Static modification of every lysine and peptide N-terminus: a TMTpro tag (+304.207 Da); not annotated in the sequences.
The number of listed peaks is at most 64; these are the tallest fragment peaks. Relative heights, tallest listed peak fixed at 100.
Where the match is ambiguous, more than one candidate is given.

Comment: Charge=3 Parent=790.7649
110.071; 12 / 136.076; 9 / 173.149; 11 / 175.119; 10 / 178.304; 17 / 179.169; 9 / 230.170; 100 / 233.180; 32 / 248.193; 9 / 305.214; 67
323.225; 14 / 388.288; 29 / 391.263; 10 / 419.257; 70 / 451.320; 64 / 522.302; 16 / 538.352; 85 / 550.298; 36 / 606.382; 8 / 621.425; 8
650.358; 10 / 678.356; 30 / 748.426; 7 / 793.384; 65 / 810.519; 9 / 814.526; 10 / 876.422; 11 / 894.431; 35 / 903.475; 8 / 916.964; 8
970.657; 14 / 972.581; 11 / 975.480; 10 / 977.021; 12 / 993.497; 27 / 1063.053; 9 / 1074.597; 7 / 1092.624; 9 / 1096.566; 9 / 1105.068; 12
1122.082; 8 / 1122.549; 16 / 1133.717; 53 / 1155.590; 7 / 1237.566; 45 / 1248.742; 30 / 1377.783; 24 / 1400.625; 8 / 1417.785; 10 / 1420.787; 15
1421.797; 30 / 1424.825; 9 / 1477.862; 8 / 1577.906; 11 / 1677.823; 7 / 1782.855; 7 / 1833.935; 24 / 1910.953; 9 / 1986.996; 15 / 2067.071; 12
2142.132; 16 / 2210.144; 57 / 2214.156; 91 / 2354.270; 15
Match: NMQDTVEDYKSK
Match confidence: firm, 99%
PTMs: only the fixed ones; Elemental formula: C84[13C]21H171N19[15N]6O33S; Theoretical neutral mass: 2369.2718 Da; Intensity explained: 52%; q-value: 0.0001; Measured neutral mass: 2369.273 Da; Residues the ladder does not order: none
Peak annotations: y(1) at 451.320 | y(2) at 538.352 | y(3) at 970.657 | y(4) at 1133.717 | y(5) at 1248.742 | y(6) at 1377.783 | y(8) at 1577.906 | b(1) at 419.257 | b(2) at 550.298 | b(3) at 678.356 | b(4) at 793.384 | b(5) at 894.431 | b(6) at 993.497 | b(7) at 1122.549 | b(8) at 1237.566 | b(9) at 1400.625 | b(10)^2+ at 916.964 | b(5)-H2O at 876.422 | b(6)-H2O at 975.480 | a(1) at 391.263 | a(2) at 522.302 | a(3) at 650.358 | Imm-Y at 136.076 | intact tag at 305.214

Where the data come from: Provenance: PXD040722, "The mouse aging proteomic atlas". The sample analysed here came from Mus musculus. The sample: strain: C57BL/6J; genotype: wild type; mixed in run: ages 6, 15, 24 and 30 months. Enzyme: trypsin. Spectra were acquired on Orbitrap Fusion Lumos.